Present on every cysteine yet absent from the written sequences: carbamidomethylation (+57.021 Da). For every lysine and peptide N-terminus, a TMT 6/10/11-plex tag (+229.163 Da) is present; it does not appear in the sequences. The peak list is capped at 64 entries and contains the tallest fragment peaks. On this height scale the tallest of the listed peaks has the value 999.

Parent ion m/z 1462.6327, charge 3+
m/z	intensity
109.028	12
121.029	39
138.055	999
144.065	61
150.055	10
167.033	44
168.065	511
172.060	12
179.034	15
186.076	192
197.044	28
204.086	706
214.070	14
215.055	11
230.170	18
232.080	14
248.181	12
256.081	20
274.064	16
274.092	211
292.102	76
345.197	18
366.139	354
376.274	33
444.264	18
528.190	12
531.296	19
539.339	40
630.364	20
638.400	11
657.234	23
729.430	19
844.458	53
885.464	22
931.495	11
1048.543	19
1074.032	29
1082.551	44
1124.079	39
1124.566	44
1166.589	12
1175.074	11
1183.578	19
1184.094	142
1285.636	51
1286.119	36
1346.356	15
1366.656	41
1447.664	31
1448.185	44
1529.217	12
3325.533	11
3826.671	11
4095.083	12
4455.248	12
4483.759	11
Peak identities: 138.055 is ox HexNAc fragment | 144.065 is ox HexNAc fragment | 168.065 is ox HexNAc-2H2O | 186.076 is ox HexNAc-H2O | 204.086 is ox HexNAc | 230.170 is whole tag | 274.092 is ox NeuAc-H2O | 292.102 is ox NeuAc | 345.197 is b(1) | 366.139 is ox HexHexNAc | 376.274 is y(1) | 444.264 is b(2) | 528.190 is ox Hex2HexNAc | 531.296 is b(3) | 539.339 is y(2) | 630.364 is b(4) | 638.400 is y(3) | 657.234 is ox HexHexNAcNeuAc | 729.430 is b(5) | 844.458 is b(6) | 885.464 is y(5) | 931.495 is b(7) | 1048.543 is y(6) | 1082.551 is Y0++ | 1184.094 is Y1++ | 1285.636 is Y2++ | 1366.656 is b(11) | 1447.664 is Y4++
Ranked matches:
1. DVSVVDSANYSCVYK with an N-glycan of about 2222 Da, composition not settled (0.90)
Precursor neutral mass: 4384.876 Da

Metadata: The biological source of the sample is Canis lupus familiaris. Experimental condition: material: cerebrospinal fluid; multiplexed groups: intervertebral disc herniation and healthy control, with pooled internal standard. Enzyme used for proteolysis: trypsin. Measured on Q Exactive Plus.